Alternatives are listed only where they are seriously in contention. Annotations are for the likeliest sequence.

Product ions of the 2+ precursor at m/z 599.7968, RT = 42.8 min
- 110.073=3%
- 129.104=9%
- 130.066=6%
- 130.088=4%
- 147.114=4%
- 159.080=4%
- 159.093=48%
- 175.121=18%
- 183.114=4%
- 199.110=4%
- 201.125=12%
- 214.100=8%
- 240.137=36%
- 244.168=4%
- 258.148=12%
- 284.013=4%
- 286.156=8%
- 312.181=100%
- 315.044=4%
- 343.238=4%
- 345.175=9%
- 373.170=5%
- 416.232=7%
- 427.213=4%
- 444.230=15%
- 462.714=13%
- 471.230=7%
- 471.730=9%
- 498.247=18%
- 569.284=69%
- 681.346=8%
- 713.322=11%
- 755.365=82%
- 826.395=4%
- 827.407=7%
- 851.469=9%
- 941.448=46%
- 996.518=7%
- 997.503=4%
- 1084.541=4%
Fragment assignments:
y1 +R	175.12
y2 +H	312.18
y3 +D	427.21
y4 +A	498.25
y5 +A	569.28
y6 +W	755.37
y7 +W	941.45
y7^2	471.23
b2 +GT	159.08
b3 +V	258.15
b4 +W	444.23
y7-NH3^2	462.71
b3-H2O	240.14
a4	416.23
int(TV-H2O)	183.11
int(TV)	201.13
int(VW)	286.16
int(WW-CO)	345.18
int(WW)	373.17
imm H	110.07
imm W	159.09
Best hit: GTVWWAADHR 0.99
Modifications: none
Formula: C55H75N17O14
Calculated mass: 1197.5679 Da
Intensity explained: 82%
Bonds covered: 8 of 9
Source protein: Dynein axonemal assembly factor 8 (DNAAF8, Q8IYS4)
Observed mass: 1197.579 Da

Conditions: Sampled organism(s): Homo sapiens. Fragmented by HCD.